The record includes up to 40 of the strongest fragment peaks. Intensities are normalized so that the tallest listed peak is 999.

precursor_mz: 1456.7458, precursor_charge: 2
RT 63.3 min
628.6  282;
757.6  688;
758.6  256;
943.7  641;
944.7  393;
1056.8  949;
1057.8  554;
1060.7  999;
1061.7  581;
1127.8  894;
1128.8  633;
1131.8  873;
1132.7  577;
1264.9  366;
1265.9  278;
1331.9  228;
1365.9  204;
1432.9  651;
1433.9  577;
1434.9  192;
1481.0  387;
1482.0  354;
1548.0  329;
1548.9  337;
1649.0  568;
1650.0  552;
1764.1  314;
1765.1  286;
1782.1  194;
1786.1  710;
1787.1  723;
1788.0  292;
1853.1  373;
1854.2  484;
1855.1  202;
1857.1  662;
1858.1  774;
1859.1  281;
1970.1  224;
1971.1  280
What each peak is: {"1060.7": "y9", "1056.8": "b6", "1127.8": "b7", "1131.8": "y10", "1858.1": "y17 M+1", "1787.1": "y16 M+1", "1786.1": "y16", "757.6": "b4", "1857.1": "y17", "1432.9": "y13", "943.7": "b5", "1128.8": "b7 M+1", "1061.7": "y9 M+1", "1433.9": "y13 M+1", "1132.7": "y10 M+1", "1649.0": "y15", "1057.8": "b6 M+1", "1650.0": "y15 M+1", "1854.2": "b14 M+1", "944.7": "b5 M+1", "1481.0": "b10", "1853.1": "b14", "1264.9": "b8", "1482.0": "b10 M+1", "1548.9": "y14 M+1", "1548.0": "y14", "1764.1": "b13-H2O", "1765.1": "b13-H2O M+1", "628.6": "b3", "1971.1": "y18 M+1", "1265.9": "b8 M+1", "758.6": "b4 M+1", "1331.9": "y12", "1970.1": "y18", "1365.9": "b9", "1782.1": "b13"}
Proposed peptides:
- [TMT6plex]-WLVEWLAHTN[Deamidated]TTVAPIYC[Carbamidomethyl]ASPPR - 98%
Modifications: a TMT 6/10/11-plex tag on the N-terminus, deamidation on N10 and carbamidomethylation on C18; Elemental formula: C132[13C]4H203N32[15N]O36S; Theoretical neutral mass: 2911.4894 Da; Share of listed intensity explained: 95%; Backbone bonds with an ion: 11 of 22; Source protein: Leucine-rich repeat LGI family member 3 (Lgi3, Q8K406); Species: Mus musculus; Neutral mass: 2911.477 Da

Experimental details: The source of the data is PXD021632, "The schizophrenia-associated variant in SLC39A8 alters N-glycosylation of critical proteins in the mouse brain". The sample material stems from Mus musculus. Conditions of this sample: material: cerebral cortex; time: adult; extract: N-glycopeptides (HILIC and multi-lectin enrichment, PNGase F deglycosylated); fraction: 15. The protease here was trypsin. Fragmentation: CID; instrument: Orbitrap Fusion Lumos. MS2 resolution: low (0.5 m/z tolerance).